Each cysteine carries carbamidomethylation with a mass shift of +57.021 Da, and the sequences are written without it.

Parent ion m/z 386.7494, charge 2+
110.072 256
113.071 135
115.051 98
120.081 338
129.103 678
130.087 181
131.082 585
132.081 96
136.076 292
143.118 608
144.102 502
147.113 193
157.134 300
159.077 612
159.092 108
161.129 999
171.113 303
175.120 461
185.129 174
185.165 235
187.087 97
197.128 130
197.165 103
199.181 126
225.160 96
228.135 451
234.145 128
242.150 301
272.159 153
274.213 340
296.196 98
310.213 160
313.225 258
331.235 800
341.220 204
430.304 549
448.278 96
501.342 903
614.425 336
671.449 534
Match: TGALVALK
Probability correct: 0.90
Other contenders: TGLAVALK, probability 0.05
Monoisotopic mass: 771.4854 Da | Intensity explained: 40% | Backbone bonds with an ion: 5 of 7 | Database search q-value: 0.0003 | Protein: Serine/threonine-protein kinase bur1 (stk-1, Q871M9) | Position in protein: 62-69 | Species: Neurospora crassa
Fragment matches under the best match:
147.11,y1
331.24,y3
430.30,y4
614.43,y6
671.45,y7
159.08,b2
129.10,y1-H2O
130.09,y1-NH3
313.23,y3-H2O
131.08,a2
242.15,internal GAL
341.22,internal GALV

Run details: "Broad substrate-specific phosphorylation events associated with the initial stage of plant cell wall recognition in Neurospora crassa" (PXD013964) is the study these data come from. Organism(s): Neurospora crassa. Conditions of this sample: strain: FGSC 2489; genotype: wild type; medium: Vogel's salts, pre-grown on 2% sucrose; treatment: cellobiose; dose: 0.5%; time: 2 minute. Protease for the digest: trypsin. Acquired on Q Exactive.